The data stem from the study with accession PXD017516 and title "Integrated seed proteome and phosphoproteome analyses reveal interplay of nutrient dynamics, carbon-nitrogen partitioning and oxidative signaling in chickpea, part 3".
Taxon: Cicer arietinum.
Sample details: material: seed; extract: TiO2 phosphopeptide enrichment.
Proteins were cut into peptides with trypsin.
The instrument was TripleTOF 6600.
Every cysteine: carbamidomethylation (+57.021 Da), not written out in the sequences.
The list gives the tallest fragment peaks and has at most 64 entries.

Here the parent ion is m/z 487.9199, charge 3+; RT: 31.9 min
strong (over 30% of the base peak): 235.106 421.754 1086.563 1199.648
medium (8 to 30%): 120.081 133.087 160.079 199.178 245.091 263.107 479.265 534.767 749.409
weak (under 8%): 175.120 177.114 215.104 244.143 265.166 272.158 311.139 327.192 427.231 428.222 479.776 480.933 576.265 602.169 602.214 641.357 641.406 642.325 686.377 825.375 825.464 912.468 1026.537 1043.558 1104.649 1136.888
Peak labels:
1199.648 → y10
235.106 → a2
1086.563 → y9
421.754 → y7(2+)
263.107 → b2
479.265 → y8(2+)
120.081 → F immonium
245.091 → b2-H2O
175.120 → y1
825.464 → y7-NH3
641.357 → y5-NH3
Possible identities:
  DFLEDALNVNRR (90%)
Chemical formula: C62H100N20O21 | Calculated monoisotopic mass: 1460.7372 Da | Mass error: +0.5 ppm | Intensity explained: 68% | Backbone bonds with an ion: 5 of 11 | Order not shown by the fragments: D1-F2, A6-R11